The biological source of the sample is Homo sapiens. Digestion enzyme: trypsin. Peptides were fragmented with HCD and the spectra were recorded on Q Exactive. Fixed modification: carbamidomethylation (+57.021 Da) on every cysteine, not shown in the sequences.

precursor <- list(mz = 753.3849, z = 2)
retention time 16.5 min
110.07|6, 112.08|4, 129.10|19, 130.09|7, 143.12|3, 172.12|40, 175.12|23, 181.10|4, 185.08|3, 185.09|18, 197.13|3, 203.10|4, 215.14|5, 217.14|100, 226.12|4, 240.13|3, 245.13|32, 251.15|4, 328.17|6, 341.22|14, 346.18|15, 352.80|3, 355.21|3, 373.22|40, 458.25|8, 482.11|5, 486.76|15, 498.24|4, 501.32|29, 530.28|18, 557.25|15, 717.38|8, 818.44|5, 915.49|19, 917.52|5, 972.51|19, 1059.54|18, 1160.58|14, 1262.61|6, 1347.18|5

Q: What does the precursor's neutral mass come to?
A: 1504.755 Da, where the mass equals 2 times (m/z − 1.00728).

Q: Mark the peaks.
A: 175.12 y1+ +R | 373.22 y3+ +PT | 501.32 y4+ +K | 717.38 y6+ +SE | 818.44 y7+ +T | 915.49 y8+ +P | 458.25 y8++ | 972.51 y9+ +G | 486.76 y9++ | 1059.54 y10+ +S | 530.28 y10++ | 1160.58 y11+ +T | 245.13 b2+ +MI | 346.18 b3+ +T | 355.21 y3-H2O+ | 328.17 b3-H2O+ | 217.14 a2+ | 185.09 TT-H2O internal | 197.13 IT-H2O internal | 203.10 TT internal | 215.14 IT internal

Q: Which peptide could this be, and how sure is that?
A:
1. MITTSGPTSEKPTR [secure, 99%]

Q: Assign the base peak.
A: m/z 217.14 is assigned as a2+, that is, the first 2 residues (MI), charge 1+, minus CO.

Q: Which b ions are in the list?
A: b2 and b3.